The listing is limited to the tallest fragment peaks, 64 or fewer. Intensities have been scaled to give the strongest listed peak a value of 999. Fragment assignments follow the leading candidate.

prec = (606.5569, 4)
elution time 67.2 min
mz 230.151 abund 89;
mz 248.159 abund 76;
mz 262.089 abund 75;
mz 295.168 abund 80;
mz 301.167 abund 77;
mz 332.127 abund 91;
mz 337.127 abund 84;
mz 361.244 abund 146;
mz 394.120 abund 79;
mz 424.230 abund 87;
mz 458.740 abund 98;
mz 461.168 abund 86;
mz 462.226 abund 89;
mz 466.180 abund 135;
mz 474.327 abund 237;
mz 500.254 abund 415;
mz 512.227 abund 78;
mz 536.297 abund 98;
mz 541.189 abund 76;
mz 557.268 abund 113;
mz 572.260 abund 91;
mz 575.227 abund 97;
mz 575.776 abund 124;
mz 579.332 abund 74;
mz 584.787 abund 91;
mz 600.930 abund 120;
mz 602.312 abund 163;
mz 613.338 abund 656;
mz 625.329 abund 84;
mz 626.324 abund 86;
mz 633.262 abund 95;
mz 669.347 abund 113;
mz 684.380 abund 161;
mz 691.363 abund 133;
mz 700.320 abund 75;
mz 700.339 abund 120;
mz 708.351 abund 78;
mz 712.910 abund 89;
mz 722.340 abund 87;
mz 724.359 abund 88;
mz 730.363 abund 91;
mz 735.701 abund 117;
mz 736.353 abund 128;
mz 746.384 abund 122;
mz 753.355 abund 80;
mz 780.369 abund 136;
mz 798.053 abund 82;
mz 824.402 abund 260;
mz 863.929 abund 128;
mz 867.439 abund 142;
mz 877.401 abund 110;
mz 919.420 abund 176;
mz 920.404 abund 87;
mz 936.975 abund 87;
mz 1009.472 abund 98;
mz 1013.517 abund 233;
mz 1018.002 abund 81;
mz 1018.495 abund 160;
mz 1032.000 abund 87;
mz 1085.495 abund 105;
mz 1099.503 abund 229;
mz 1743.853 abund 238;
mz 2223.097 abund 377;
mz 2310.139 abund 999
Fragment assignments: 248.159 is y2 | 361.244 is y3 | 474.327 is y4 | 867.439 is y7 | 1743.853 is y14 | 1018.002 is y16 2+ | 2223.097 is y18 | 2310.139 is y19 | 1032.000 is b17 2+ | 230.151 is y2-H2O | 863.929 is y14-NH3 2+ | 602.312 is precursor-NH3 4+ | 541.189 is FDYD internal
ID: LSSTYKPNDKFQFDYDILTK 90%
Modified residues: none; Chemical formula: C112H167N25O35; Matched intensity: 31%; Cleavages seen: 8 of 19; Source protein: Outer membrane receptor proteins, mostly Fe transport (SAMN05444388_101457, A0A1M5GKQ4); Location: 385-404; Taxon: Flavobacterium johnsoniae; Precursor neutral mass: 2422.198 Da; Order not shown by the fragments: S3-T4, Y5-K6, P7-F13, D14-D16, T19-K20

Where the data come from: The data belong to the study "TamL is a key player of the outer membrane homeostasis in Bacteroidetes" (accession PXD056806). Material from Flavobacterium johnsoniae was analysed. Recorded for this sample: medium: CYE medium. The enzyme used for digestion was trypsin. The data come from timsTOF Pro.